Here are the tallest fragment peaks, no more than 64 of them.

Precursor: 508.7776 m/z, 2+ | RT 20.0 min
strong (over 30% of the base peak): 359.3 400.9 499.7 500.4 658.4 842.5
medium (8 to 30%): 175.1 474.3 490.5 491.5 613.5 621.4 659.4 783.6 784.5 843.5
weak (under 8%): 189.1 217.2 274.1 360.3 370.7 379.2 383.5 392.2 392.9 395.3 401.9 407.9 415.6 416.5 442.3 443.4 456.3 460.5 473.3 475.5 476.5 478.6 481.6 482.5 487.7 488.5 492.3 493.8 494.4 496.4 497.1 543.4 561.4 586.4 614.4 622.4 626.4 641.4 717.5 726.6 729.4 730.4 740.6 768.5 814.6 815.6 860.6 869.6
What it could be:
* SEGIRDAIR (98%)
Formula: C41H73N15O15
Error: -0.4 ppm
Matched intensity: 65%
Backbone bonds with an ion: 6 of 8
Residues the ladder does not order: S1-E2, I4-R5
Ion assignments: 175.1 y1; 189.1 a2; 217.2 b2; 274.1 b3; 359.3 y3; 360.3 y3 isotope; 400.9 y7++; 474.3 y4; 475.5 y4 isotope; 499.7 prec-H2O++; 543.4 b5; 613.5 y5-NH3; 614.4 y5-NH3 isotope; 641.4 b6-NH3; 658.4 b6; 659.4 b6 isotope; 726.6 y6-NH3; 729.4 b7; 730.4 b7 isotope; 783.6 y7-NH3; 784.5 y7-NH3 isotope; 842.5 b8; 843.5 b8 isotope

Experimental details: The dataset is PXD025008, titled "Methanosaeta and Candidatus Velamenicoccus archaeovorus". The digesting enzyme was trypsin. Instrument: LTQ Orbitrap Velos (fragmentation by CID). Low-resolution MS/MS; allow 0.5 m/z on fragment masses.